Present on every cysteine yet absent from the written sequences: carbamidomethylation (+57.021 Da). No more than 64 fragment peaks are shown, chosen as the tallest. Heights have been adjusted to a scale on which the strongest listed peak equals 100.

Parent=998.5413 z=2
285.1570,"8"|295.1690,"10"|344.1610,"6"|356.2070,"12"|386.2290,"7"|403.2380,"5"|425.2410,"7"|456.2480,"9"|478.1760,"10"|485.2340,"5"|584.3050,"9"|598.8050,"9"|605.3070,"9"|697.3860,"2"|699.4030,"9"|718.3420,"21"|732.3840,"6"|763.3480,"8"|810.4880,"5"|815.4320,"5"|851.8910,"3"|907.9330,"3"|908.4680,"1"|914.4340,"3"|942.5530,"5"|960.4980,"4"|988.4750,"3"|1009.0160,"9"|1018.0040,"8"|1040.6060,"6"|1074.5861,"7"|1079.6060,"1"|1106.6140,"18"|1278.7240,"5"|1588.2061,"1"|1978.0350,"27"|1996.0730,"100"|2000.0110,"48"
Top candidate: VNELQILNLQLNSNQQK
Match confidence: very likely
Modifications: none; Precursor error: -3.4 ppm; Bond coverage: 6 of 16; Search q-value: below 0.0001; Protein: Response regulator receiver protein (Fjoh_3889, A5FD19); Organism: Flavobacterium johnsoniae
Labelled peaks:
403.2380 → y3
456.2480 → b4
584.3050 → b5
697.3860 → b6
718.3420 → y6
810.4880 → b7
1278.7240 → b11

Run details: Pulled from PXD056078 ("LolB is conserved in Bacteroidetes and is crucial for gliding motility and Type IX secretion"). The origin of the sample is Flavobacterium johnsoniae. Digestion protease: trypsin. The data come from timsTOF Pro.